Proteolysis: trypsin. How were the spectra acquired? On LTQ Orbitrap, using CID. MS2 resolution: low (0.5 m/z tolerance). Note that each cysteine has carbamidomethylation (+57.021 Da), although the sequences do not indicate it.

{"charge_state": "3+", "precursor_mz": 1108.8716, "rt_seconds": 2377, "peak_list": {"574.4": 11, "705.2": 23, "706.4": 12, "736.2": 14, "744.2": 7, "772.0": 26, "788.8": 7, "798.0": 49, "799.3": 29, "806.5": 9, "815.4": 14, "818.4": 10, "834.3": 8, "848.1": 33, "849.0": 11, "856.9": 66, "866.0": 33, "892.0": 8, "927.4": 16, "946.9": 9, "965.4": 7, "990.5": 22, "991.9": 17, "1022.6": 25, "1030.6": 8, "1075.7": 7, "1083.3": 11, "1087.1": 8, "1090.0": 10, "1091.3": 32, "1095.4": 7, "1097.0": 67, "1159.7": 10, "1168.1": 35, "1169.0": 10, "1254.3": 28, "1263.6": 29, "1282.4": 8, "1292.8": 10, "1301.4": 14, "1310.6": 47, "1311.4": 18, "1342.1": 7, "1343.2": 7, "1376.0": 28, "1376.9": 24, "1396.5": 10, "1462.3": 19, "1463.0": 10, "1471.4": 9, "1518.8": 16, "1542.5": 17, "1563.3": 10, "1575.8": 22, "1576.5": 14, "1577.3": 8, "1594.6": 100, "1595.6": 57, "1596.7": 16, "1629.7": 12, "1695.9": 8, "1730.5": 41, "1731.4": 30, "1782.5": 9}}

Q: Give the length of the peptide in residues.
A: 30 residues in total.

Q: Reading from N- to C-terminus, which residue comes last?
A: Arginine, i.e. R.

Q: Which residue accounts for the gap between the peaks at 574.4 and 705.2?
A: The step is 130.8; methionine (M) has residue mass 131.0 and matches it.

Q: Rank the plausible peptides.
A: AKPIM(ox)LEPIM(ox)SVEASTPTDYQGDIMGDLNR
ID confidence: 0.99
Runners-up: -

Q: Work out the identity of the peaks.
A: y5+ (574.4), y6+ (705.2), y6+ 13C (706.4), b13++ (736.2), b14++ (772.0), y14++ (798.0), b7+ (799.3), b15-H2O++ (806.5), b15++ (815.4), y7+ (818.4), y15++ (848.1), b16-H2O++ (856.9), b16++ (866.0), y16++ (892.0), y17++ (927.4), b18++ (965.4), y9+ (990.5), y18++ (991.9), b19++ (1022.6), b21++ (1168.1), y23++ (1263.6), b24++ (1310.6), y12+ (1396.5), b27++ (1462.3), b28++ (1518.8), y28++ (1563.3), b29++ (1575.8), y14-H2O+ (1576.5), y14+ (1594.6), y14+ 13C (1595.6), b15+ (1629.7), b16+ (1730.5), b16+ 13C (1731.4), y16+ (1782.5)

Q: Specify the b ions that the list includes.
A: b7, b13, b14, b15, b16, b18, b19, b21, b24, b27, b28 and b29.